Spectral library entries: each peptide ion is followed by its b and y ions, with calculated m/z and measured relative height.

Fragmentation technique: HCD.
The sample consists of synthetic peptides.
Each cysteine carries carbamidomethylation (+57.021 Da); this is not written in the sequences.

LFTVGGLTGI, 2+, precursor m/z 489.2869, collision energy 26
132.102 509 y1
189.123 999 y2
261.160 310 b2
290.171 480 y3
362.207 190 b3
517.298 110 y6
575.319 120 b6
688.403 120 b7
846.472 120 b9

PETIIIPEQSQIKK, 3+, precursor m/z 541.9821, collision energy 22
147.113 60 y1
227.103 320 b2
275.208 30 y2
328.150 90 b3
366.224 50 y6++
388.292 10 y3
441.234 130 b4
479.272 999 y8++
516.350 10 y4
554.318 559 b5
592.356 150 y10++
603.382 70 y5
648.898 100 y11++
667.403 260 b6
699.422 589 y12++
731.441 80 y6
763.943 140 y13++
764.455 110 b7
860.484 50 y7
893.498 20 b8
957.536 420 y8
1070.620 20 y9

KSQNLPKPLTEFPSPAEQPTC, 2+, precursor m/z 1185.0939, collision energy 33
179.048 350 y1
216.134 20 b2
280.096 400 y2
344.193 30 b3
377.149 999 y3
458.236 10 b4
505.208 100 y4
571.320 280 b5
668.373 50 b6
692.385 30 b12++
740.912 20 b13++
784.428 40 b14++
796.468 170 b7
802.340 200 y7
868.473 40 b16++
893.520 20 b8
932.994 60 b17++
986.425 120 y9
997.023 70 b18++
1006.604 80 b9
1107.652 40 b10
1133.493 40 y10
1236.695 130 b11
1383.763 280 b12
1480.816 20 b13
1567.848 120 b14
1573.720 30 y14
1735.938 40 b16
1798.868 30 y16
1864.980 60 b17
1993.039 60 b18

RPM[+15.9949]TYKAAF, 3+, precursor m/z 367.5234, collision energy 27
166.086 849 y1
201.102 130 b3++
237.123 110 y2
254.161 999 b2
401.197 100 b3
432.723 160 b7++
436.255 340 y4
468.242 180 b8++
502.244 90 b4
599.319 190 y5
665.308 150 b5
700.366 40 y6
793.403 40 b6
864.440 20 b7

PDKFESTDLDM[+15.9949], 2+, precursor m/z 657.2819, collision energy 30
166.053 879 y1
213.087 100 b2
281.080 999 y2
341.182 190 b3
394.164 190 y3
460.703 150 b8++
488.250 170 b4
517.245 60 b9++
574.759 310 b10++
617.293 280 b5
697.271 90 y6
704.325 110 b6
805.373 100 b7
920.400 320 b8
1033.484 260 b9
1148.511 310 b10

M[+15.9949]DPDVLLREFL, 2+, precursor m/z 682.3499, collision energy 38
132.102 40 y1
263.070 480 b2
279.170 50 y2
360.122 40 b3
475.149 60 b4
551.319 50 y9++
564.314 250 y4
677.398 430 y5
790.482 539 y6
889.551 569 y7
1004.578 380 y8
1085.530 30 b9
1101.630 999 y9
1216.657 50 y10

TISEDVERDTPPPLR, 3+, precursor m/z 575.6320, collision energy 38
175.119 350 y1
215.139 180 b2
241.658 10 y4++
288.203 10 y2
290.184 20 y5++
302.171 20 b3
385.256 50 y3
476.272 80 y8++
482.309 90 y4
540.793 30 y9++
579.361 250 y5
590.328 270 y10++
647.841 140 y11++
680.409 130 y6
712.362 70 y12++
755.878 999 y13++
795.436 70 y7
812.420 40 y14++

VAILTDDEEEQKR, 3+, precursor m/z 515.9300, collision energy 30
171.113 430 b2
175.119 130 y1
284.197 140 b3
303.214 30 y2
409.704 40 y6++
431.272 50 y3
467.217 110 y7++
524.731 190 y8++
560.315 70 y4
575.255 999 y9++
631.797 949 y10++
688.339 509 y11++
689.358 150 y5
723.857 300 y12++
818.400 100 y6
933.427 80 y7
1048.454 110 y8
1149.502 190 y9
1262.586 40 y10